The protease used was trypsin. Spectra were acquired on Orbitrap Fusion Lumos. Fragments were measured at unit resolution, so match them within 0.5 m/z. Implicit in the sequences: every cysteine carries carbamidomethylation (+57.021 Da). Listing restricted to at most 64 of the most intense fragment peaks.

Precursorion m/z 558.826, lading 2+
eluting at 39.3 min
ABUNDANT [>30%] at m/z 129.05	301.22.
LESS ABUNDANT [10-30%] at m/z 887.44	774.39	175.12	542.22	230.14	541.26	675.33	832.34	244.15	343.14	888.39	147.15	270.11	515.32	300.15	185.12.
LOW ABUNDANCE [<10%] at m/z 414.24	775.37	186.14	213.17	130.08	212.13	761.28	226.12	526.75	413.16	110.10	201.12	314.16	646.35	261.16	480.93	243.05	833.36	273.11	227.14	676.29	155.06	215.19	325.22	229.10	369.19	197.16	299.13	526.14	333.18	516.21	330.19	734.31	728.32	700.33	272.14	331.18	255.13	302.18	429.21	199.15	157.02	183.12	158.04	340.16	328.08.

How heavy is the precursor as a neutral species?
1115.637 Da, found by subtracting 1.00728 from the m/z and multiplying the difference by 2.

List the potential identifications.
TKIVCTIGPK
Conf.: 99%
Not ruled out: nothing close

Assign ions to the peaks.
- y1-H2O, 129.05
- y1, 147.15
- b2-H2O, 212.13
- b2-NH3, 213.17
- y2-H2O, 226.12
- b2, 230.14
- y2, 244.15
- y3, 301.22
- b3-H2O, 325.22
- b3, 343.14
- y4, 414.24
- y5, 515.32
- y5 iso1, 516.21
- y6, 675.33
- y6 iso1, 676.29
- y7, 774.39
- y7 iso1, 775.37
- y8, 887.44
- y8 iso1, 888.39

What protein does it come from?
Pyruvate kinase I (pykF, P0AD62), residues 4 to 13.

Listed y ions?
y1, y2, y3, y4, y5, y6, y7 and y8.

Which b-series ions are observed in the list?
b2 and b3.

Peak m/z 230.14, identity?
Peak at m/z 230.14, assigned b2: the first 2 residues (TK), charge 1+.